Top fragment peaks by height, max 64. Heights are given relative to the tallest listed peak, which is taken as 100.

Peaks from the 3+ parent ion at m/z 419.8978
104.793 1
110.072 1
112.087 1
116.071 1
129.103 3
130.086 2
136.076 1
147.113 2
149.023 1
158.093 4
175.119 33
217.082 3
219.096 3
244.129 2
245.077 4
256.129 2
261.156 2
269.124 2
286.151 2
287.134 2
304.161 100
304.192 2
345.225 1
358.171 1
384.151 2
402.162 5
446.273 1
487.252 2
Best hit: ISK(cam)LANSPENK [25%]; or (cam)-ISKLANSPENK [10%]
Localization is not certain.
Neutral mass: 1256.672 Da
Annotation (top candidate):
104.793 1 ?
110.072 1 ?
112.087 1 ?
116.071 1 ?
129.103 3 y1-H2O
130.086 2 y1-NH3
136.076 1 ?
147.113 2 y1
149.023 1 ?
158.093 4 ?
175.119 33 ?
217.082 3 ?
219.096 3 ?
244.129 2 y4²⁺
245.077 4 ?
256.129 2 ?
261.156 2 y2
269.124 2 ?
286.151 2 ?
287.134 2 ?
304.161 100 ?
304.192 2 ?
345.225 1 ?
358.171 1 ?
384.151 2 ?
402.162 5 ?
446.273 1 ?
487.252 2 y4

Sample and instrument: The sample originates from Drosophila melanogaster. Enzyme used for proteolysis: trypsin. Fragmentation was carried out by HCD, with Q Exactive HF as the instrument.